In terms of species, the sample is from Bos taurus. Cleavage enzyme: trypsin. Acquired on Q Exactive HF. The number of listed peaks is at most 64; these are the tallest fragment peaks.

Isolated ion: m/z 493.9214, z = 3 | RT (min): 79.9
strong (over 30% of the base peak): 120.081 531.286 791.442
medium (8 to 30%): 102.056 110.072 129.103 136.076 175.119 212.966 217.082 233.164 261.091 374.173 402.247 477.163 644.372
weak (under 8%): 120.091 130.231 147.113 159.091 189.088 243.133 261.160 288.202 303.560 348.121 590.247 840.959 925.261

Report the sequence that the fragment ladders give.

From precursor m/z 493.9214 and charge 3+, the neutral mass comes to 1478.742 Da.

y fragments, read from the C-terminus, starting with one water and one proton (19.018):
y1 175.119: +156.101 = R
y2 288.202: +113.083 = L/I
y3 402.247: +114.045 = N
y4 531.286: +129.039 = E
y5 644.372: +113.086 = L/I
y6 791.442: +147.070 = F
MH+ exceeds the last y ion by 688.31, corresponding to unidentified residues

Starting from a proton (1.007), the b series reads from the N-terminus:
b2 217.082: +216.075 = maybe D + T, or E + S; order not shown
b3 348.121: +131.039 = M
b4 477.163: +129.042 = E
b5 590.247: +113.084 = L/I

Across the two ladders, b 590.247 to the complement of y 791.442: 99.07 = V

What the steps support is [216.075]MELVFLENLR; they leave the rest open. Leu and Ile weigh the same, so both are written L.

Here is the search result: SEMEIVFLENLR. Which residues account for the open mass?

216.075 = SE (calculated 216.075)
Whole peptide: calculated 1478.744 Da, measured 1478.742.

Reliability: 0.99
Labelled peaks: 102.056 = E immonium | 120.081 = F immonium | 175.119 = y1 | 189.088 = a2 | 217.082 = b2 | 233.164 = int FL-CO | 243.133 = int EI | 261.091 = int EM | 261.160 = int FL | 288.202 = y2 | 348.121 = b3 | 374.173 = int MEI | 402.247 = y3 | 477.163 = b4 | 531.286 = y4 | 590.247 = b5 | 644.372 = y5 | 791.442 = y6